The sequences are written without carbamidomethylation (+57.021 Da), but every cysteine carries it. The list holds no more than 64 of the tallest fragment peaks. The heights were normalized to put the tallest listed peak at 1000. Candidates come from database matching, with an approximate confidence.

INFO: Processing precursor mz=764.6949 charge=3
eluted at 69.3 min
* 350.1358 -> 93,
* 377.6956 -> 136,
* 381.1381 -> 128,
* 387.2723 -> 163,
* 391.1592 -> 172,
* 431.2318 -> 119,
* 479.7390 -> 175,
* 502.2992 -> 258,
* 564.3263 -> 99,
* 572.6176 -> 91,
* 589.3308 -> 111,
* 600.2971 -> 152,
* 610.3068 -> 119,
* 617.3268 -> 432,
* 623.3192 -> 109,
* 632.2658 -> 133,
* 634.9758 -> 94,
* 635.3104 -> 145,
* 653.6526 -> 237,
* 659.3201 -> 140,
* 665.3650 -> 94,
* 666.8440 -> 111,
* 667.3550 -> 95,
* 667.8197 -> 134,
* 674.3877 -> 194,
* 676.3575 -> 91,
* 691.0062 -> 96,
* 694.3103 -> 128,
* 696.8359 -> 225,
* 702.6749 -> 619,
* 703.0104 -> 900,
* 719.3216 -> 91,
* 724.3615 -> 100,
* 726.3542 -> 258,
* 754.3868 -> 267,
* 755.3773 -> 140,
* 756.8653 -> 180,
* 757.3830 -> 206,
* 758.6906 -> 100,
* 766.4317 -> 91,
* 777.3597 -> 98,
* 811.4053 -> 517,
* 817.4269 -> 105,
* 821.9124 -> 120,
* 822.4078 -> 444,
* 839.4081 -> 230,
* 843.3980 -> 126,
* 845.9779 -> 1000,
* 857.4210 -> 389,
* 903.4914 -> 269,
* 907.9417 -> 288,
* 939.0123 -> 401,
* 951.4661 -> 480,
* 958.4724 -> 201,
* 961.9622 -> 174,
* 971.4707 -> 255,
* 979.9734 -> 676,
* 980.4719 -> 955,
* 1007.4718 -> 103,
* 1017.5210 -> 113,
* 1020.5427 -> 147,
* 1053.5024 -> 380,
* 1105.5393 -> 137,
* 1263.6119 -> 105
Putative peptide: DAFGSTALHEASFFGHDDIVR - 0.99
Mods: none
Formula: C102H146N28O33
Precursor error: +0.9 ppm
Intensity explained: 58%
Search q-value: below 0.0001
Precursor neutral mass: 2291.063 Da
Residues the ladder does not order: L8-H9, A11-S12, I19-R21
Identified fragments:
980.4719  y18^2 isotope
703.0104  y19^3 isotope
979.9734  y18^2
702.6749  y19^3
811.4053  y7
951.4661  y17^2
617.3268  y5
857.4210  y15^2
1053.5024  y19^2
907.9417  y16^2
754.3868  y6
502.2992  y4
726.3542  y20^3
971.4707  y18-NH3^2
653.6526  y18^3
696.8359  y12^2
958.4724  y8
479.7390  y8^2
391.1592  b4
387.2723  y3
600.2971  y5-NH3
1105.5393  y9
377.6956  y6^2
632.2658  b7-H2O
821.9124  y14^2
1263.6119  y11
758.6906  precursor-H2O^3

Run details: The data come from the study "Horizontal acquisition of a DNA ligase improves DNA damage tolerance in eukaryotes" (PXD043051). Sample organism: Adineta vaga. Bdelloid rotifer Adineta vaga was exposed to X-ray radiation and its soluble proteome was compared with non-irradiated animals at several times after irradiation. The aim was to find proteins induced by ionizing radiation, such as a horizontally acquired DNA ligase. Sample details: material: whole animal soluble protein extract. Proteolysis: trypsin. Instrument used: timsTOF Pro.